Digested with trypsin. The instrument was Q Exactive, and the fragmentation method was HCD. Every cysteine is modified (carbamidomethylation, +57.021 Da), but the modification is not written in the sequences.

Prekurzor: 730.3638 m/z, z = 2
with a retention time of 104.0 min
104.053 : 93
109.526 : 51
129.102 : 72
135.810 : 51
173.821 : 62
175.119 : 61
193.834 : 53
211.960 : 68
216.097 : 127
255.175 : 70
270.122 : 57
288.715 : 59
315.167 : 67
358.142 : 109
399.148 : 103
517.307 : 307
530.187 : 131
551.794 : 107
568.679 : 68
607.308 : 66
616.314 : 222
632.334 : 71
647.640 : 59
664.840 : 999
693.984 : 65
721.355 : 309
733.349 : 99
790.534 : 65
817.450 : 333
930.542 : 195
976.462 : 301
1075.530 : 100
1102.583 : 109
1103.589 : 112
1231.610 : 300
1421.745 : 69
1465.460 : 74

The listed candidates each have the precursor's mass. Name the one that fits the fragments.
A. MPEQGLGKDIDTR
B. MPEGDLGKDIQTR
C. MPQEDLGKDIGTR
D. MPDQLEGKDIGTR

B
How many b and y ions match? 7 for A, 12 for B, 5 for C and 4 for D.

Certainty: 99%
Peak assignments:
immonium M: 104.053
y1+: 175.119
b3+: 358.142
PEGD internal: 399.148
y4+: 517.307
b5+: 530.187
y10++: 551.794
y11-H2O++: 607.308
y11++: 616.314
y5+: 632.334
y12++: 664.840
precursor-H2O++: 721.355
y7+: 817.450
y8+: 930.542
y10+: 1102.583
y10+ isotope: 1103.589
y11+: 1231.610